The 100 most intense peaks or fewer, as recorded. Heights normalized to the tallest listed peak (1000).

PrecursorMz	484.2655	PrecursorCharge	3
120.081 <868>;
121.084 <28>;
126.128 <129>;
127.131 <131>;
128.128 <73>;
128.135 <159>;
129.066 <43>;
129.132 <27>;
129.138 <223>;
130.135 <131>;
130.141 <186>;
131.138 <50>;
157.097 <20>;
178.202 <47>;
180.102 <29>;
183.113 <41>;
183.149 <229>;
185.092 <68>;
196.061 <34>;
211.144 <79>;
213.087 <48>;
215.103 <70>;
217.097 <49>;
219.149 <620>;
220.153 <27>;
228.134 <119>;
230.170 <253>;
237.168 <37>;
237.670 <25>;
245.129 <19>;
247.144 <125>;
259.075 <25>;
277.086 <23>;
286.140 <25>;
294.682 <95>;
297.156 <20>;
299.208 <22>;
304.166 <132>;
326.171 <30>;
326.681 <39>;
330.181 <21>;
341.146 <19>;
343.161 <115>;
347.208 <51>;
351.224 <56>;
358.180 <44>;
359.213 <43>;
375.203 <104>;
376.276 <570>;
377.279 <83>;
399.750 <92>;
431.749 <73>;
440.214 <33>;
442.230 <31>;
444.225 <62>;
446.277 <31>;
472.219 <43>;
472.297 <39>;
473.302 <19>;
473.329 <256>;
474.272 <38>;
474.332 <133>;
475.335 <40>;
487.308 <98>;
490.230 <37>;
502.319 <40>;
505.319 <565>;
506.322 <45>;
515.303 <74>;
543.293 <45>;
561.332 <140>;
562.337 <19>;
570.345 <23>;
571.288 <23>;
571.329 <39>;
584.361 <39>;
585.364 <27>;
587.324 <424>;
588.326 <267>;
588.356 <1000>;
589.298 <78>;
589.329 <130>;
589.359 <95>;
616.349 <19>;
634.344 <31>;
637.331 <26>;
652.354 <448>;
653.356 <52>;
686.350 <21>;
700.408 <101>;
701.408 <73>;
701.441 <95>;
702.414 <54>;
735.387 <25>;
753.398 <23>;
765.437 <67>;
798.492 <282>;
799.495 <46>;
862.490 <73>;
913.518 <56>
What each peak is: 376.276 is y(1) +K(tmt), 505.319 is y(2) +E, 652.354 is y(3) +M(ox), 326.681 is y(3)(2+), 765.437 is y(4) +I, 862.490 is y(5) +P, 431.749 is y(5)(2+), 247.144 is b(2) +FV, 304.166 is b(3) +G, 375.203 is b(4) +A, 474.272 is b(5) +V, 589.298 is b(6) +D, 686.350 is b(7) +P, 487.308 is y(2)-H2O, 588.356 is y(3)-CH4SO, 634.344 is y(3)-H2O, 294.682 is y(3)-CH4SO(2+), 701.441 is y(4)-CH4SO, 798.492 is y(5)-CH4SO, 399.750 is y(5)-CH4SO(2+), 913.518 is y(6)-CH4SO, 571.288 is b(6)-H2O, 219.149 is a(2), 347.208 is a(4), 446.277 is a(5), 129.066 is internal GA, 157.097 is internal VG, 183.149 is internal PI-CO, 185.092 is internal DP-CO, 211.144 is internal PI, 213.087 is internal DP, 215.103 is internal VD, 228.134 is internal VGA, 259.075 is internal M(ox)E-H2O, 277.086 is internal M(ox)E, 286.140 is internal AVD, 326.171 is internal DPI, 343.161 is internal GAVD, 358.180 is internal PIM(ox), 120.081 is immonium F, 230.170 is whole tag, 126.128 is reporter ion, 127.131 is reporter ion, 128.128 is reporter ion, 128.135 is reporter ion, 129.132 is reporter ion, 129.138 is reporter ion, 130.135 is reporter ion, 130.141 is reporter ion, 131.138 is reporter ion, 121.084 is immonium F iso1, 220.153 is a(2) iso1, 377.279 is y(1) iso1, 506.322 is y(2) iso1, 589.359 is y(3)-CH4SO iso1, 653.356 is y(3) iso1, 799.495 is y(5)-CH4SO iso1
Rank 1: FVGAVDPIM(ox)EK(tmt) (prob. 99%)
PTMs: oxidation on M9 and a TMT 6/10/11-plex tag on K11
Monoisotopic mass: 1449.7740 Da
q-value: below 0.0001
Measured neutral mass: 1449.775 Da
Stretches of unproven order: F1-V2

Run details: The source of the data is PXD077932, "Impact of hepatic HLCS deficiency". This sample is of Mus musculus origin. Experimental condition: run type: fraction series; material: liver; genotype: Hlcs floxed; time: 24 h fasted; tmt mix: eGFP-injected control and iCre-injected Hlcs liver knockout; fraction: 17. Digest: trypsin. Precursors were fragmented using HCD; instrument: Orbitrap Fusion Lumos.